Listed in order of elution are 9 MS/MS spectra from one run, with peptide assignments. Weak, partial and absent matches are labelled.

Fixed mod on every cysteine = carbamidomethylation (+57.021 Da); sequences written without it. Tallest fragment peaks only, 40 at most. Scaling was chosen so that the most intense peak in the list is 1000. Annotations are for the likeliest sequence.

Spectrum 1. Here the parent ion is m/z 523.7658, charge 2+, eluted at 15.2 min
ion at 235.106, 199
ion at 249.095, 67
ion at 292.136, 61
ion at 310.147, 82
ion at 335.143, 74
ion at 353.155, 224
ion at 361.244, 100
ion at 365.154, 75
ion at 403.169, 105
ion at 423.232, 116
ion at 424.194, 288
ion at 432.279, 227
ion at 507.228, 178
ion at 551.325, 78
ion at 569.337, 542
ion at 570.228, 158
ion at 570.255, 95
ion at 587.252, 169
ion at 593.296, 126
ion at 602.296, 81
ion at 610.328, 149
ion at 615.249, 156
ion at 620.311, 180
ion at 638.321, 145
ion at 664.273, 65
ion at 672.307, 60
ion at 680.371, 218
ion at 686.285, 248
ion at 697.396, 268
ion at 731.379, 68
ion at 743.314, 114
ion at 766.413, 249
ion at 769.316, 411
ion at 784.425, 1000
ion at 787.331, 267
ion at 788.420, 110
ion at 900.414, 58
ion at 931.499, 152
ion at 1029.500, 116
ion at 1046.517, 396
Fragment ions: y3 +TLK = 361.244, y4 +A = 432.279, y5 +H = 569.337, y6 +Q = 697.396, y7 +S = 784.425, y8 +F = 931.499, b5 = 615.249, b6 +A = 686.285, b7 +T = 787.331, b8 +L = 900.414, y5-H2O = 551.325, y6-NH3 = 680.371, y7-H2O = 766.413, b7-H2O = 769.316, a2 = 235.106, a5 = 587.252, p = 1046.517, internal HAT-H2O = 292.136, internal HAT = 310.147, internal SQH-H2O = 335.143, internal SQH = 353.155, internal HATL = 423.232, internal SQHA = 424.194
Candidate: DFSQHATLK
Confidence in the match: 0.99
Other possibilities: none
Molecular formula: C46H71N13O15 | Mass error: -2.1 ppm | Measured neutral mass: 1045.517 Da | Residues the ladder does not order: none

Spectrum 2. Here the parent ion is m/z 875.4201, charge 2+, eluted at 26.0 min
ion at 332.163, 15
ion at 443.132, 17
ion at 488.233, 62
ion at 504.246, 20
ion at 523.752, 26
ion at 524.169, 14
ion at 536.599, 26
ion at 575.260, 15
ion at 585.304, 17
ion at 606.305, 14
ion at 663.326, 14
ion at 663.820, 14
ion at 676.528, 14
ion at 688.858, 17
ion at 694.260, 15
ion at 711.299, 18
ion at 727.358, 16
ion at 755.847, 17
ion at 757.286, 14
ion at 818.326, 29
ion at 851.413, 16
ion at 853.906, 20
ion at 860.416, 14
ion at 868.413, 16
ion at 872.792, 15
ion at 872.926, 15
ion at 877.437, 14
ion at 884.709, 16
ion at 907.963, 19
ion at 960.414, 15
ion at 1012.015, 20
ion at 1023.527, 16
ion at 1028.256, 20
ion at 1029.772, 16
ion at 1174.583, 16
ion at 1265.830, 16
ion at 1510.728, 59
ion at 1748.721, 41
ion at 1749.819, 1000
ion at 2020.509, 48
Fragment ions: y4 = 488.233, y5 +S = 575.260, y7 +IY = 851.413, p = 1749.819
Candidate: TSRPDNEVIYSPDEK
Confidence in the match: 0.60
Other possibilities: anything else (0.40)
Measured neutral mass: 1748.826 Da

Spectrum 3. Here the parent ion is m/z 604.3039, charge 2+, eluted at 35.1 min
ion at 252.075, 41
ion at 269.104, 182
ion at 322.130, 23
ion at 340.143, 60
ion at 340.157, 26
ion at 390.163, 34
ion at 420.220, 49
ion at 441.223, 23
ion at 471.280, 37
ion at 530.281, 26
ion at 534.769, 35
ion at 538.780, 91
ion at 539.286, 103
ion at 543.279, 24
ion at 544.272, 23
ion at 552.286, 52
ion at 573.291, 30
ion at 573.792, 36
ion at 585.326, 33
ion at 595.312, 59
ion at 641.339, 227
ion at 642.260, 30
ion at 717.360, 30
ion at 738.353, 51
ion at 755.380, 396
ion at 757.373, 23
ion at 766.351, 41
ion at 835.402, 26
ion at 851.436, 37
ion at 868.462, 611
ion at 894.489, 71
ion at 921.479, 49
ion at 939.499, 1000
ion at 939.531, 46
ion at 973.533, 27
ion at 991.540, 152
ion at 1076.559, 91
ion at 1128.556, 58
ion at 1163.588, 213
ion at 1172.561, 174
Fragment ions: y5 = 641.339, y6 +N = 755.380, y7 +I = 868.462, y8 +A = 939.499, y9 +H = 1076.559, y9^2+ = 538.780, b2 +MH = 269.104, b3 +A = 340.143, y3-NH3 = 420.220, y6-NH3 = 738.353, y7-NH3 = 851.436, b3-H2O = 322.130, y9^2+ iso1 = 539.286
Candidate: MHAINGFVYR
Confidence in the match: 0.99
Other possibilities: none
Molecular formula: C55H82N16O13S | Mass error: -2.9 ppm | Measured neutral mass: 1206.593 Da | Residues the ladder does not order: G6-R10

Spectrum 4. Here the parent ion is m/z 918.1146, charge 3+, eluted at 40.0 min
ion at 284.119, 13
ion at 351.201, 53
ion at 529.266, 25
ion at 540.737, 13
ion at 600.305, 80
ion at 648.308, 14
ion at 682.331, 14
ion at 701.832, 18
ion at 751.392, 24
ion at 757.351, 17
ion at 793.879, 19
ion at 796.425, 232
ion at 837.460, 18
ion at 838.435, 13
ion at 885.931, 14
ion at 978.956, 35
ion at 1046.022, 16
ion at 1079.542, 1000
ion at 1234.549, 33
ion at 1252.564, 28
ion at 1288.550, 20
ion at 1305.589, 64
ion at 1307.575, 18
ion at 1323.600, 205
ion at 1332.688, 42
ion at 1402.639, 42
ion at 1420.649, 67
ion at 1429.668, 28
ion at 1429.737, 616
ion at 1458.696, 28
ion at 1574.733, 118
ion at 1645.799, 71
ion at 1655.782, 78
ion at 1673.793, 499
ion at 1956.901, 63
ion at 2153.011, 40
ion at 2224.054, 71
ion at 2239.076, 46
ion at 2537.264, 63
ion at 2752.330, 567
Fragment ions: y5 = 529.266, y6 +A = 600.305, y8 +PV = 796.425, y11 +PGE = 1079.542, y14 +PGV = 1332.688, y15 +P = 1429.737, y23 = 2239.076, y27 = 2537.264, b13 = 1252.564, b14 +A = 1323.600, b15 +P = 1420.649, b17 +PG = 1574.733, b18 +V = 1673.793, b19^2+ +P = 885.931, b21 +GE = 1956.901, b21^2+ = 978.956, b23 +PV = 2153.011, b24 +A = 2224.054, b13-H2O = 1234.549, b14-H2O = 1305.589, b15-H2O = 1402.639, b15-H2O^2+ = 701.832, b18-H2O = 1655.782, a18 = 1645.799, p = 2752.330, internal PPGV = 351.201
Candidate: SQGAGINQNHASSAPPGVPGEPVAPGEAR
Confidence in the match: 0.90
Other possibilities: none
Molecular formula: C115H182N38O41 | Mass error: -3.8 ppm | Measured neutral mass: 2751.322 Da | Residues the ladder does not order: S1-Q2, G3-I6, N7-S13, P16-G17, G20-E21, P22-V23, P25-R29

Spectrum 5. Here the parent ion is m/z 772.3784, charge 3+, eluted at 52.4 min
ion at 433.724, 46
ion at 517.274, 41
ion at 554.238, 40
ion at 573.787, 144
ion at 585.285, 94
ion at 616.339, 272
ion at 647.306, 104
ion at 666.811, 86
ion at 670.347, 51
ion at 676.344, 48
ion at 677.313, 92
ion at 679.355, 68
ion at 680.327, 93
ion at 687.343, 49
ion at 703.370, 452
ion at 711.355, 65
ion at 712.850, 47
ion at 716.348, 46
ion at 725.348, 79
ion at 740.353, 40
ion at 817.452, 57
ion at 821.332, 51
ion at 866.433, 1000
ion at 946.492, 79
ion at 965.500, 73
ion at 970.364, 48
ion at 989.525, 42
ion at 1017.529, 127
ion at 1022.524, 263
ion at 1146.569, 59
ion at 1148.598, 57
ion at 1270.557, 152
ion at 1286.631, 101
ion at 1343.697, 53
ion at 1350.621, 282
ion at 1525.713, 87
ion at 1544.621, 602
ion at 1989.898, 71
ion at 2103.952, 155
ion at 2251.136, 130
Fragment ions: y4 = 517.274, y5 +V = 616.339, y6 +S = 703.370, y7 +Y = 866.433, y7^2+ = 433.724, y8 +V = 965.500, y9 +G = 1022.524, y10^2+ +M[+15.9949] = 585.285, y17 = 1989.898, b7 = 817.452, b8 +E = 946.492, b9 +A = 1017.529, b10 +E = 1146.569, b10^2+ = 573.787, b11^2+ +M[+15.9949] = 647.306, b12 +G = 1350.621, b13^2+ +V = 725.348, b12-CH4SO = 1286.631, b12-H2O^2+ = 666.811, b13-H2O^2+ = 716.348, a9 = 989.525
Candidate: LVIKDM[+15.9949]TEAEM[+15.9949]GVYSVEVNR
Confidence in the match: 0.99
Other possibilities: none
Molecular formula: C98H163N25O35S2 | Mass error: -2.2 ppm | Measured neutral mass: 2314.113 Da | Residues the ladder does not order: L1-I3, K4-T7, E17-R20

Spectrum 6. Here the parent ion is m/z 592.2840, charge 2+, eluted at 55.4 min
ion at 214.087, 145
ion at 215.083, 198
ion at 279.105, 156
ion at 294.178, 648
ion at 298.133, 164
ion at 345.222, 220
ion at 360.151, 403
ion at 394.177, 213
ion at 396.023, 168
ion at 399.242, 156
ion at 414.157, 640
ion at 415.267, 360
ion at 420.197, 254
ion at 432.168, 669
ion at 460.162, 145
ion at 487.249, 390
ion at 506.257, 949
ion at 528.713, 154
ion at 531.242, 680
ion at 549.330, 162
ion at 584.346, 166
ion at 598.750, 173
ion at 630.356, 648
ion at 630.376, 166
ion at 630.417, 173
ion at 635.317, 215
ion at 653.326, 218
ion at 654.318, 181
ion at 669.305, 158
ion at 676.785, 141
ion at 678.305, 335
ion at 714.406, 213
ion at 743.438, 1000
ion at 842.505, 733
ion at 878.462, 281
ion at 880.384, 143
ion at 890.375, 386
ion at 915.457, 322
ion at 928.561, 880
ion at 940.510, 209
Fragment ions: y2 +FK = 294.178, y4 +PD = 506.257, y5 +F = 653.326, y7 +YV = 915.457, b3 +HMY = 432.168, b4 +V = 531.242, b5 +F = 678.305, b7 +PD = 890.375, y5-H2O = 635.317, b3-H2O = 414.157, internal FPD = 360.151, internal MYV = 394.177
Candidate: HMYVFPDFK
Confidence in the match: 0.99
Other possibilities: none
Molecular formula: C58H78N12O13S | Mass error: +0.2 ppm | Measured neutral mass: 1182.553 Da | Residues the ladder does not order: H1-M2, P6-D7, F8-K9

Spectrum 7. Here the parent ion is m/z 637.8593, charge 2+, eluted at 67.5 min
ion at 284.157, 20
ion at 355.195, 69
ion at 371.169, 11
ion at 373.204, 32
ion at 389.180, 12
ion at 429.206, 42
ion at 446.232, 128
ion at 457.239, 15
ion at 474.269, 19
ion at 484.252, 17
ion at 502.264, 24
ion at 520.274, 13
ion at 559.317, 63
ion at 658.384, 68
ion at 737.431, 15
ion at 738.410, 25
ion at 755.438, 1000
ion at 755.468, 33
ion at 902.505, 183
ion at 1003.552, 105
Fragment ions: y4 = 446.232, y5 +I = 559.317, y6 +V = 658.384, y7 +P = 755.438, y8 +F = 902.505, y9 +T = 1003.552, b4 = 373.204, b5 +F = 520.274, y4-NH3 = 429.206, y7-H2O = 737.431, y7-NH3 = 738.410, b4-H2O = 355.195, b5-H2O = 502.264
Candidate: ASLTFPVIPSSR
Confidence in the match: 0.99
Other possibilities: none
Molecular formula: C58H95N15O17 | Mass error: +0.8 ppm | Measured neutral mass: 1273.704 Da | Residues the ladder does not order: A1-L3, P9-R12

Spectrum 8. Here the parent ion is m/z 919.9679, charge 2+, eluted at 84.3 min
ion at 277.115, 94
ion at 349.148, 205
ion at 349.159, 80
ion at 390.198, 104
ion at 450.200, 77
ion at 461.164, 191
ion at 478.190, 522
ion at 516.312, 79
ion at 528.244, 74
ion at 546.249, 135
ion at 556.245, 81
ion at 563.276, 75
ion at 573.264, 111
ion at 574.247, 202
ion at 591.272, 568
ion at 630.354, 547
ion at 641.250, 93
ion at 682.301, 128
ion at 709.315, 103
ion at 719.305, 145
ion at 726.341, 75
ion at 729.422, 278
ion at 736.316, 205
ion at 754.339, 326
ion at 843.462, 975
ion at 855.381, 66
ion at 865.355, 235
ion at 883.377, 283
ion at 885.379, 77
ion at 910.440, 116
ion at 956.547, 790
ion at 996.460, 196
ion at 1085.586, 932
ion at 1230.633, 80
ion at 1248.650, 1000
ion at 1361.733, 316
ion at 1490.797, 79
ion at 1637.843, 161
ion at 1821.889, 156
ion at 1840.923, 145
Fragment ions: y4 = 516.312, y5 +N = 630.354, y6 +V = 729.422, y7 +N = 843.462, y8 +I = 956.547, y9 +E = 1085.586, y10 +Y = 1248.650, y11 +L = 1361.733, y13 +FE = 1637.843, b3 +SNF = 349.148, b4 +E = 478.190, b5 +L = 591.272, b6 +Y = 754.339, b7 +E = 883.377, b8 +I = 996.460, y10-H2O = 1230.633, b4-NH3 = 461.164, b5-H2O = 573.264, b5-NH3 = 574.247, a5 = 563.276, a6 = 726.341, a7 = 855.381, internal FE = 277.115, internal FEL = 390.198
Candidate: SNFELYEINVNEVLR
Confidence in the match: 0.99
Other possibilities: none
Molecular formula: C82H127N21O27 | Mass error: +0.1 ppm | Measured neutral mass: 1837.921 Da | Residues the ladder does not order: S1-N2, E12-R15

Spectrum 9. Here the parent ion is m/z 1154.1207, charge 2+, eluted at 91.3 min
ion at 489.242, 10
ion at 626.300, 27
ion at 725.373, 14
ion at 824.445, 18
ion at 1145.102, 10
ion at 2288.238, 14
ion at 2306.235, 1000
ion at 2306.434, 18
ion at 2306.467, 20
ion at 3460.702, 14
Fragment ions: y5 = 725.373, y14-NH3^2+ = 824.445
Candidate: LSQISNLSRPSAKSIYMQRK
Confidence in the match: 0.60
Other possibilities: anything else (0.40)
Measured neutral mass: 2306.227 Da

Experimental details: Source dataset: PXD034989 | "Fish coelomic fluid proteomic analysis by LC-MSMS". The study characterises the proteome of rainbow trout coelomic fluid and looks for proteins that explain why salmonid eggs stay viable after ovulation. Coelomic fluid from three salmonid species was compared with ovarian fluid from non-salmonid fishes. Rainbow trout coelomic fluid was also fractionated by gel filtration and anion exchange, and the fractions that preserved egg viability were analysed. Peptides were generated by digestion with trypsin. The measurements were made on timsTOF Pro.